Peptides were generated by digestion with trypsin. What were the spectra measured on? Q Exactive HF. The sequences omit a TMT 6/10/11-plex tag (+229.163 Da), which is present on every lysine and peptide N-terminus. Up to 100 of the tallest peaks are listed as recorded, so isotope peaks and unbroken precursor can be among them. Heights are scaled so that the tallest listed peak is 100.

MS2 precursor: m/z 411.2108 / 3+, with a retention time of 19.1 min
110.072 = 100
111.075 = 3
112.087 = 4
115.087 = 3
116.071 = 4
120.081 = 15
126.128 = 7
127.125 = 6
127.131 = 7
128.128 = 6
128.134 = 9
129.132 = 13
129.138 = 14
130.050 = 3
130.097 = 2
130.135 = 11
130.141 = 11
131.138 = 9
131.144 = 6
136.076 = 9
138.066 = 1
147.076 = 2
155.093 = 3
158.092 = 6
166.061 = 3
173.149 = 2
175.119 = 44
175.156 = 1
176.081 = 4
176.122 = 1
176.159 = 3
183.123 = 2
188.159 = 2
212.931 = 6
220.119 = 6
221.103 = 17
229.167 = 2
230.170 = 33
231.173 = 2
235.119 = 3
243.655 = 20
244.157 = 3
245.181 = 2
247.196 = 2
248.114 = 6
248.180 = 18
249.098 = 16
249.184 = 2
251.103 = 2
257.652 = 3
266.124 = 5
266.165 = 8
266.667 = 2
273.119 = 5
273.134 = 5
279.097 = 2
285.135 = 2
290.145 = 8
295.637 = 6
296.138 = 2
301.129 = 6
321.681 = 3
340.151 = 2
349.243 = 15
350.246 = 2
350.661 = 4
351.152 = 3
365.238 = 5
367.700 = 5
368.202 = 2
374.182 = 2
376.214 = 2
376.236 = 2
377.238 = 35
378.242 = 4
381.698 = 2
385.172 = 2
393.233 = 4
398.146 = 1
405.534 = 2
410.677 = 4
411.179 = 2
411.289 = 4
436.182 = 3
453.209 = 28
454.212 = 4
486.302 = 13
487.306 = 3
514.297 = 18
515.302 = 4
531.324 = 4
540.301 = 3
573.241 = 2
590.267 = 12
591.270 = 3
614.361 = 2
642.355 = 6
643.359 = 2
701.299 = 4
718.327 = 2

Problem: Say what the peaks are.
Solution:
ion	m/z
immonium H	110.07
y1	175.12
b1	377.24
cleaved tag	230.17
y3	453.21
b2	514.30
a1	349.24
immonium F	120.08
reporter ion	129.14
reporter ion	129.13
a2	486.30
y4	590.27
reporter ion	130.14
reporter ion	130.14
reporter ion	128.13
reporter ion	131.14
immonium Y	136.08
y2	290.15
reporter ion	127.13
reporter ion	126.13
y4++	295.64
reporter ion	127.13
b3	642.36
y1-NH3	158.09
int. HY	301.13
reporter ion	128.13
reporter ion	131.14
y2-NH3	273.12
int. HQ	266.12
int. HY-CO	273.13
b1 isotope	378.24
y5-H2O++	350.66
y3 isotope	454.21
y5-NH3	701.30
immonium R-NH3	112.09
b2 isotope	515.30
y3-NH3	436.18
y4 isotope	591.27
immonium H isotope	111.08
b2++	257.65
b3++	321.68
a2 isotope	487.31
y5-NH3++	351.15
y4++ isotope	296.14
y4-NH3	573.24
precursor-NH3+++	405.53
a1 isotope	350.25
y5	718.33
cleaved tag isotope	231.17
int. YD-CO	251.10
a3	614.36
b3 isotope	643.36
b4-NH3++	381.70
int. YD	279.10
y1 isotope	176.12

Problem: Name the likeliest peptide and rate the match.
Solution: FHQHYDR
Probability correct: 0.99
Alternative assignments: n/a

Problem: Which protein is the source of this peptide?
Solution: Myomesin-1 (MYOM1, A0A9L0SLX0), residues 9 to 15.

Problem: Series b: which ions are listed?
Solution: b1, b2 and b3.

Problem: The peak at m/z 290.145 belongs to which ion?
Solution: m/z 290.145 is y2: the last 2 residues (DR), charge 1+.

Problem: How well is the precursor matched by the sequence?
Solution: Against the calculated m/z of 411.2105, the error is +0.7 ppm.